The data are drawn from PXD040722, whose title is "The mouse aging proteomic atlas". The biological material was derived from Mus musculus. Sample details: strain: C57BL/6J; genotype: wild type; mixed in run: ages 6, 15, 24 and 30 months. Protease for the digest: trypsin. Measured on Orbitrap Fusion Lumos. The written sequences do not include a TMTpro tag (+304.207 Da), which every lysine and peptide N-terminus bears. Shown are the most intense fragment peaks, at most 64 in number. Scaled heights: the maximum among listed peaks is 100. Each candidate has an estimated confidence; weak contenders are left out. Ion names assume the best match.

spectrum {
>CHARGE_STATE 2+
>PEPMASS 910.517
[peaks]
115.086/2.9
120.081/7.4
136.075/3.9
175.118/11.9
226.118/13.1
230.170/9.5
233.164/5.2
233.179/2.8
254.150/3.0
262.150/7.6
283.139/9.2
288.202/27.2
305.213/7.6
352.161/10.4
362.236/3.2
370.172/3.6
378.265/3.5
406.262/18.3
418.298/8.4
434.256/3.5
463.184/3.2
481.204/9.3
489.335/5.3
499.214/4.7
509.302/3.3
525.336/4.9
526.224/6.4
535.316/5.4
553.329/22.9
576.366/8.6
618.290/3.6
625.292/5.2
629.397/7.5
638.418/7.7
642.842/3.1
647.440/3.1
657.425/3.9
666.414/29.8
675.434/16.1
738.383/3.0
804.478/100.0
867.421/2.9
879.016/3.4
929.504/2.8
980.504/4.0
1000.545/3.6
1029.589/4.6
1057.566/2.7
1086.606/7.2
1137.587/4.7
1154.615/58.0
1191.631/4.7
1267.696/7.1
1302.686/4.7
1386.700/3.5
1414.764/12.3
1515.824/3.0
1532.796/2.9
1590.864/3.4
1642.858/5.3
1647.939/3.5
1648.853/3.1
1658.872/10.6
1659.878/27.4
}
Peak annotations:
- y1 +R, 175.118
- y2 +L, 288.202
- y5 +VLE, 629.397
- y8 +GNE, 929.504
- y9 +A, 1000.545
- y10 +G, 1057.566
- y11 +P, 1154.615
- y12 +L, 1267.696
- y13 +F, 1414.764
- b1 +T, 406.262
- b2 +F, 553.329
- b3 +L, 666.414
- b9, 1191.631
- y11-NH3, 1137.587
- b2-H2O, 535.316
- a1, 378.265
- a2, 525.336
- a3, 638.418
- int. PGA, 226.118
- int. PGAG, 283.139
- int. PGAGNE, 526.224
- F immonium, 120.081
- cleaved tag, 305.213
Call: TFLPGAGNEVLELR
Confidence: 0.99
Formula: C76[13C]7H135N19[15N]2O24; Monoisotopic mass: 1819.0164 Da; Bond coverage: 9 of 13; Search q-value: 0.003; Protein's organism: Mus musculus